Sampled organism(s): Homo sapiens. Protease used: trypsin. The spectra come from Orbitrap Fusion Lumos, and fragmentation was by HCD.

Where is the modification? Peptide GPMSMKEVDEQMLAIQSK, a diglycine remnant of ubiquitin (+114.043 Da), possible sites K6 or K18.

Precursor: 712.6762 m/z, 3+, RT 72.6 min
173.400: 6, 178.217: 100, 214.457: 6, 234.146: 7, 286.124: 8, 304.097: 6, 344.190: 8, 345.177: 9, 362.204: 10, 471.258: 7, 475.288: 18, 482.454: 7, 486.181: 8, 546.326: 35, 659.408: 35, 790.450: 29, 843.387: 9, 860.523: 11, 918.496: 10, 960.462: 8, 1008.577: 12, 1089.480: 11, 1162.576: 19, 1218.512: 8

Site = K6; peptide = GPMSMK[GG]EVDEQMLAIQSK. Supporting ion data: y(5)+ at 546.326, y(6)+ at 659.408 and y(7)+ at 790.450. Fit: K6, not K18.

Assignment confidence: almost certain, 99%
Peak identities:
- 234.146: y(2)+
- 286.124: b(3)+
- 344.190: y(3)-H2O+
- 345.177: y(3)-NH3+
- 362.204: y(3)+
- 471.258: internal-K[GG]EV
- 475.288: y(4)+
- 486.181: b(5)-H2O+
- 546.326: y(5)+
- 659.408: y(6)+
- 790.450: y(7)+
- 918.496: y(8)+
- 1089.480: b(9)+
- 1162.576: y(10)+
- 1218.512: b(10)+